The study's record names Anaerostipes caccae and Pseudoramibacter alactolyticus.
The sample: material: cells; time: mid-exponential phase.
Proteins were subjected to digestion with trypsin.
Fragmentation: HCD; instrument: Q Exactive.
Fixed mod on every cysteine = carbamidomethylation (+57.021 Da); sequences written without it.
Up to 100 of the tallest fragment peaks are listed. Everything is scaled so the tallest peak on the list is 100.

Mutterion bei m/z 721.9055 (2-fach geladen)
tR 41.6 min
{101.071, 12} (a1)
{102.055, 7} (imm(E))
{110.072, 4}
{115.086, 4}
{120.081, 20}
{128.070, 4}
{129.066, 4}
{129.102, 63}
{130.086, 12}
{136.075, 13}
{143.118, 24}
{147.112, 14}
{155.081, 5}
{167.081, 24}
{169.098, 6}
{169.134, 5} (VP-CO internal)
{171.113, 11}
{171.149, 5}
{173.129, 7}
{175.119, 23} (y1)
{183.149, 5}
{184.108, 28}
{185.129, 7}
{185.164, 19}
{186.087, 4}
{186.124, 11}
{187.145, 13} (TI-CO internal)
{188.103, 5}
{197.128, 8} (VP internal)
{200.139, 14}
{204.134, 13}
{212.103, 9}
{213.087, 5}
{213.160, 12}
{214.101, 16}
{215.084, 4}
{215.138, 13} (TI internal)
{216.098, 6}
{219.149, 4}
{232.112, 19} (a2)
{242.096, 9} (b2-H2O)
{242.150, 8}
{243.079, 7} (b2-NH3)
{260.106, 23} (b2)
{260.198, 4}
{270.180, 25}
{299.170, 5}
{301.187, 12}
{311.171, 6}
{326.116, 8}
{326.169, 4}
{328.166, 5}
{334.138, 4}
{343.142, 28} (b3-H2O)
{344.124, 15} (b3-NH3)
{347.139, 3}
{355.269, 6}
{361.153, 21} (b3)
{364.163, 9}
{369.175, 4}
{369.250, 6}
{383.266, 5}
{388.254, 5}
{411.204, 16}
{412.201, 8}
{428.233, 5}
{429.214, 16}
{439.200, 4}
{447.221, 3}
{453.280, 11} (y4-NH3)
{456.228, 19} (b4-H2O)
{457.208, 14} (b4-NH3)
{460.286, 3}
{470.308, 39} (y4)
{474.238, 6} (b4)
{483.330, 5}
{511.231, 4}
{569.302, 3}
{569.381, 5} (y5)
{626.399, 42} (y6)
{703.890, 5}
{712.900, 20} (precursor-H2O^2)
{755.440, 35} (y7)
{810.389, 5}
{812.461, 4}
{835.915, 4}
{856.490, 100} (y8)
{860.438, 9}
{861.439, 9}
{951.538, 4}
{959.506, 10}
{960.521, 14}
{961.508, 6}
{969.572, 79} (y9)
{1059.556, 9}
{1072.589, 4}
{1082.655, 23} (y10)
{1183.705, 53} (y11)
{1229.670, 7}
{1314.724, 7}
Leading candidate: QMTILTEGVPVVR (99%)
Mass error: +0.1 ppm | Cleavages seen: 9 of 12 | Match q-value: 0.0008 | From protein: Meso-diaminopimelate D-dehydrogenase (HMP0721_2253, E6MJR8) | Protein positions: 40-52 | Species: Pseudoramibacter alactolyticus | Neutral mass: 1441.796 Da | Order taken from the database: Q1-M2, P10-V12